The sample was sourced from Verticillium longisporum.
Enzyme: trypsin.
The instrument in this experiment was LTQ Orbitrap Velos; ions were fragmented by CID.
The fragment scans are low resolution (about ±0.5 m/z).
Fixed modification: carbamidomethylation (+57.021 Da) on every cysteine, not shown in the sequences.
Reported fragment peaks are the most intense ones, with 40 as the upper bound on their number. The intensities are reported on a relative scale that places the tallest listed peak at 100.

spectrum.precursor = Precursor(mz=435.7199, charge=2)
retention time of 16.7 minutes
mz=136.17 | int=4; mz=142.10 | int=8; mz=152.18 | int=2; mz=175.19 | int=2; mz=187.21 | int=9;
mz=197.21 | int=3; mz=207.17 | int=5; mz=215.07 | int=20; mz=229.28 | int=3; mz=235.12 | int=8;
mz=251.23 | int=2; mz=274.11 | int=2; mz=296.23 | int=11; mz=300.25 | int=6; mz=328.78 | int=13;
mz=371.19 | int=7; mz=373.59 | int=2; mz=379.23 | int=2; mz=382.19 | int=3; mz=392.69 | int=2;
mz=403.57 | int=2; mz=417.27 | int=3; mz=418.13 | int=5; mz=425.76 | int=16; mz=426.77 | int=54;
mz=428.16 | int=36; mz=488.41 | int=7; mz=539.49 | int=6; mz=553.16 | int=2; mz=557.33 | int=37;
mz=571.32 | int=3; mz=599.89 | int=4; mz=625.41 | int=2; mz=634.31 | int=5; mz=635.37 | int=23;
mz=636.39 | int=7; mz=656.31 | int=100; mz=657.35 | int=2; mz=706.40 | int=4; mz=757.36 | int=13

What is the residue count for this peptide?
9 residues in total.

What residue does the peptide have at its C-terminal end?
The residue is histidine (H).

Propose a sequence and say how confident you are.
ITVEGASGH [0.99]

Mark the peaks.
300.25 (y3+); 371.19 (y4+); 428.16 (y5+); 557.33 (y6+); 656.31 (y7+); 328.78 (y7++); 757.36 (y8+); 379.23 (y8++); 215.07 (b2+); 571.32 (b6+); 197.21 (b2-H2O+); 296.23 (b3-H2O+); 187.21 (a2+); 426.77 (p-H2O++); 657.35 (y7+ M+1)

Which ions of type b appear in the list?
b2 and b6.